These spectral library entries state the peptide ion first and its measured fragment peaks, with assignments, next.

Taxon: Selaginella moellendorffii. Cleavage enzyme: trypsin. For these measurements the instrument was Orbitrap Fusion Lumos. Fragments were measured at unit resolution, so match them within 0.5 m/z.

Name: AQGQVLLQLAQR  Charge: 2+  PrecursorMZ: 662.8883
357.31	126	a4 or y3-NH3
374.35	133	y3
487.33	177	y4
497.39	125	?
539.57	150	?
540.60	153	?
542.08	184	?
571.36	186	?
572.18	157	?
575.93	449	?
577.01	269	?
581.03	121	?
591.95	135	?
597.46	129	b6
615.45	422	y5
616.51	147	y5 M+1
618.84	144	?
630.34	149	?
631.21	143	?
637.38	314	?
639.10	136	?
640.09	157	?
641.98	230	?
643.76	134	?
644.71	330	?
645.55	513	?
646.57	131	?
647.41	128	?
648.32	128	?
650.48	326	?
651.54	163	?
652.72	460	?
653.63	935	precursor-H2O++
654.65	999	?
709.72	117	?
727.65	126	?
728.64	305	y6
729.60	185	y6 M+1
735.54	121	?
768.53	123	?
785.48	132	?
789.30	125	?
821.75	157	?
822.63	135	?
828.65	166	?
829.60	136	?
832.66	157	?
838.67	206	b8
839.65	229	?
841.81	386	y7
842.70	201	y7 M+1
845.31	135	?
889.16	308	?
940.72	261	y8
951.79	200	b9
952.93	122	b9 M+1
968.74	119	?
1022.89	153	b10
1062.73	174	?
1063.69	145	?
1080.75	306	?
1081.72	228	?
1126.01	219	y10
1126.91	122	y10 M+1
ID confidence: very strong, 99%

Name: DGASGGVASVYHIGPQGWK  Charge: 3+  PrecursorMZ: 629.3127
493.08	67	?
515.09	121	?
523.34	96	?
526.16	61	?
544.36	55	b7
556.87	62	?
566.07	101	?
572.24	63	?
575.87	85	?
585.50	69	?
591.13	41	?
592.13	76	?
593.20	63	?
594.21	45	?
598.68	44	?
602.27	43	?
603.59	108	?
607.76	70	?
608.57	113	?
609.67	47	?
611.04	190	?
611.82	124	?
614.48	48	?
615.47	55	?
616.52	66	?
617.49	381	?
618.26	103	?
619.22	83	?
619.93	214	?
620.56	329	?
621.33	53	?
672.18	332	y12++
673.02	80	?
684.93	81	b15++
685.65	179	?
686.68	45	?
702.48	104	b9
703.51	51	b9 M+1
721.86	90	y13++
734.78	57	?
735.75	42	?
750.24	227	y14++
751.43	78	?
752.45	58	?
778.81	577	y15++
779.72	64	?
783.15	40	?
785.70	96	y7
805.19	47	?
813.19	60	?
816.58	119	?
817.69	68	?
818.74	55	?
822.31	999	y16++
823.16	180	?
842.42	245	?
843.28	84	?
850.84	45	?
857.51	58	?
858.43	79	?
929.79	85	?
930.74	83	?
1028.79	78	?
1029.88	46	?
ID confidence: very strong, 99%

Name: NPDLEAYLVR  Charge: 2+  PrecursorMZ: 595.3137
213.28	80	?
312.39	64	?
357.15	157	?
422.98	69	?
440.32	62	b4
462.67	113	?
477.34	124	?
480.52	77	?
489.12	304	?
493.44	100	?
508.49	77	?
514.20	97	?
519.01	193	?
522.38	109	?
523.21	119	?
525.46	104	?
526.51	98	?
538.55	479	y9++
545.48	73	?
550.46	111	y4
551.48	64	?
552.59	201	?
567.33	65	?
568.70	64	?
569.53	114	b5
575.69	107	?
576.72	123	?
577.50	183	?
578.56	228	?
580.63	95	?
582.77	82	?
583.70	149	?
584.45	104	?
586.29	999	precursor-H2O++
587.02	917	?
621.46	139	y5
622.24	70	?
632.66	73	?
661.97	64	?
664.57	324	?
665.62	110	?
747.56	118	?
749.81	64	?
750.64	375	y6
751.53	69	y6 M+1
762.84	79	?
763.64	92	?
764.72	95	?
811.68	89	?
820.40	75	?
842.79	67	?
860.64	147	?
863.73	170	y7
864.79	101	y7 M+1
877.72	384	?
878.65	285	?
879.58	94	?
886.64	92	?
923.78	69	?
924.79	68	?
976.79	355	?
977.83	357	?
978.76	240	y8
979.83	81	y8 M+1
ID confidence: very strong, 99%